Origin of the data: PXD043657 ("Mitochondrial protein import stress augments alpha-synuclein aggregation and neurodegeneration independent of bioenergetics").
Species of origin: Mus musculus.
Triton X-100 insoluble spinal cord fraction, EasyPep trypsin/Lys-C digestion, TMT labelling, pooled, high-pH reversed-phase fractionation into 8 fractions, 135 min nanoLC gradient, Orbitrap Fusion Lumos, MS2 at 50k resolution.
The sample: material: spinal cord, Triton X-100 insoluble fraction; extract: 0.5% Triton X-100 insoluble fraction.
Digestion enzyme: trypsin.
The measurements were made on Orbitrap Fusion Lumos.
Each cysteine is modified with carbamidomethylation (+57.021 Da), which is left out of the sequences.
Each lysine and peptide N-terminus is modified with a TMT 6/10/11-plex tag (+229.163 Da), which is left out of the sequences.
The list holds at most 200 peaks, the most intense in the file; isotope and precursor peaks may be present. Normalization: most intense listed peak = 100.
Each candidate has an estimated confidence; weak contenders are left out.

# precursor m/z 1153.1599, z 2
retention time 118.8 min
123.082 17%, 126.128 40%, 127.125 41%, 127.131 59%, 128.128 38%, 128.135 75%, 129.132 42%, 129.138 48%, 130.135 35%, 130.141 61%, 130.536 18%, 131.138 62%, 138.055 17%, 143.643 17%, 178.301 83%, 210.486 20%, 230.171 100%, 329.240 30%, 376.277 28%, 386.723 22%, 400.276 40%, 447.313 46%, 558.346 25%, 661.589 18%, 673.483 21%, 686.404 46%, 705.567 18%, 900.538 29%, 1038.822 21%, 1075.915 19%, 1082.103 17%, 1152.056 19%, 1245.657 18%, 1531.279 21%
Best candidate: VAASQLTCLGCLELIAK - 99%
Modified residues: only the fixed ones
Molecular formula: C95[13C]8H179N23[15N]2O29S2
Calculated monoisotopic mass: 2304.2951 Da
Mass error: +4.4 ppm
Bond coverage: 8 of 16
Residues whose order the peaks leave open: A3-S4, L6-T7, C8-E13
Peak identities:
* 126.128 = reporter ion
* 127.125 = reporter ion
* 127.131 = reporter ion
* 128.128 = reporter ion
* 128.135 = reporter ion
* 129.132 = reporter ion
* 129.138 = reporter ion
* 130.135 = reporter ion
* 130.141 = reporter ion
* 131.138 = reporter ion
* 230.171 = tag ion
* 329.240 = b1+
* 376.277 = y1+
* 400.276 = b2+
* 447.313 = y2+
* 558.346 = b4+
* 673.483 = y4+
* 686.404 = b5+
* 900.538 = b7+